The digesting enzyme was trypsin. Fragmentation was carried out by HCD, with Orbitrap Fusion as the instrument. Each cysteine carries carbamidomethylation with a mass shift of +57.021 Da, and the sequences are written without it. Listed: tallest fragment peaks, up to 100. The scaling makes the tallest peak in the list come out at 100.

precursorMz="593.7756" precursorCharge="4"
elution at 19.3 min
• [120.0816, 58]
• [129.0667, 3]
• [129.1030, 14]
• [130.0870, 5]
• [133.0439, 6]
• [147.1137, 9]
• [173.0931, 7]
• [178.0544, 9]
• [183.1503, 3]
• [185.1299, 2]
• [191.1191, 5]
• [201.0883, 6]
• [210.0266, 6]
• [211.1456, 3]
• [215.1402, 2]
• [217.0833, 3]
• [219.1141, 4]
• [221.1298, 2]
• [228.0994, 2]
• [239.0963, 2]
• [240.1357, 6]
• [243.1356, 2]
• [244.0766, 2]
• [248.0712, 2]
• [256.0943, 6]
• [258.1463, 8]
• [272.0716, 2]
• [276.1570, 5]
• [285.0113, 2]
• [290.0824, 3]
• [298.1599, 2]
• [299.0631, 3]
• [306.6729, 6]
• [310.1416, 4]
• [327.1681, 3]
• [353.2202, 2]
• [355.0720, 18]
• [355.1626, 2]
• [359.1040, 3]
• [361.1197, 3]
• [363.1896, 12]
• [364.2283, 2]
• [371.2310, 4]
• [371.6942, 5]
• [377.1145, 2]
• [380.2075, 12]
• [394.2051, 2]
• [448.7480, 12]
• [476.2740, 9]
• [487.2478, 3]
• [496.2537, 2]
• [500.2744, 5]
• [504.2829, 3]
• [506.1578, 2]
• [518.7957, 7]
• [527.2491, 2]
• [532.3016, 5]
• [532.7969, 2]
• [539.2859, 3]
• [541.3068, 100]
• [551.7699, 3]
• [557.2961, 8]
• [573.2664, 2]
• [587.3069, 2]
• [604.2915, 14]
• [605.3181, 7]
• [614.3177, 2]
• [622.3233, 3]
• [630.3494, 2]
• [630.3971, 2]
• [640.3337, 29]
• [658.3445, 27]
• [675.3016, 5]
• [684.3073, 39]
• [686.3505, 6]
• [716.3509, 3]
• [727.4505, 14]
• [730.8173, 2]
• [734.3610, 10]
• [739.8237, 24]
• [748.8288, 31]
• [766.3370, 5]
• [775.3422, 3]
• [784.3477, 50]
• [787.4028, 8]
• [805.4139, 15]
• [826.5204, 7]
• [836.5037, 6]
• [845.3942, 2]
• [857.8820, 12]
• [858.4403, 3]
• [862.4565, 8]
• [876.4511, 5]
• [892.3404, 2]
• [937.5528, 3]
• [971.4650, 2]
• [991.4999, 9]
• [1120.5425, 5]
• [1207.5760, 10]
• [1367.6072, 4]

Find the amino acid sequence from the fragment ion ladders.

The neutral mass of the precursor (m/z 593.7756, 4+) is 2371.073 Da.

In the y series, reading runs from the C-terminus and begins at water plus a proton (19.018):
y1 147.1137: +128.0959 = K
y2 276.1570: +129.0433 = E
y3 363.1896: +87.0326 = S
y4 476.2740: +113.0844 = L/I
y5 605.3181: +129.0441 = E
y6 734.3610: +129.0429 = E
y7 862.4565: +128.0955 = K
y8 991.4999: +129.0434 = E
y9 1120.5425: +129.0426 = E
y10 1207.5760: +87.0335 = S
y11 1367.6072: +160.0312 = C(+57.02)
Last y -> MH+ (whole peptide): 1004.47 = a stretch that the mass alone does not identify

b series (read from the N-terminus; start 1.007, a proton):
b2 258.1463: +257.1390 = a gap that could be E + K, or R + T
b3 371.2310: +113.0847 = L/I
b4 500.2744: +129.0434 = E
b5 557.2961: +57.0217 = G
b6 658.3445: +101.0484 = T
b7 805.4139: +147.0694 = F
b8 876.4511: +71.0372 = A

Across the two ladders, b 876.4511 to the complement of y 1367.6072: 129.03 = E

What the steps support is {257.1390}LEGTFAECSEEKEELSEK; they leave the rest open. Mass does not tell L from I, so L stands for either.

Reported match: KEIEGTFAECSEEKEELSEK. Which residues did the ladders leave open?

257.1390: KE, 257.138 by calculation
Peptide mass: 2371.074 Da (calculated).

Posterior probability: 0.99
Peak annotations: y1 at 147.11 | y2 at 276.16 | y3 at 363.19 | y4 at 476.27 | y5 at 605.32 | y6 at 734.36 | y7 at 862.46 | y8 at 991.50 | y8^2 at 496.25 | y9 at 1120.54 | y10 at 1207.58 | y10^2 at 604.29 | y11 at 1367.61 | y11^2 at 684.31 | y12^2 at 748.83 | y13^2 at 784.35 | y14^2 at 857.88 | b2 at 258.15 | b3 at 371.23 | b4 at 500.27 | b5 at 557.30 | b6 at 658.34 | b7 at 805.41 | b8 at 876.45 | y1-H2O at 129.10 | y1-NH3 at 130.09 | y3-H2O^2 at 173.09 | y5-H2O at 587.31 | y6-H2O at 716.35 | y8-H2O^2 at 487.25 | y9-H2O^2 at 551.77 | y11-H2O^2 at 675.30 | y12-H2O^2 at 739.82 | y13-H2O^2 at 775.34 | b2-H2O at 240.14 | b3-H2O at 353.22 | b5-H2O at 539.29 | b6-H2O at 640.33 | b7-H2O at 787.40 | b7-H2O^2 at 394.21 | b8-H2O at 858.44 | a6 at 630.35 | int FA-CO at 191.12 | int AE at 201.09 | int EI-CO at 215.14 | int SE at 217.08 | int FA at 219.11 | int EI at 243.14 | int CS at 248.07 | int EC-H2O at 272.07 | int EC at 290.08 | int ECS-H2O at 359.10 | int AEC at 361.12 | int ECS at 377.11 | int ECSE at 506.16 | immonium F at 120.08 | immonium C(cam) at 133.04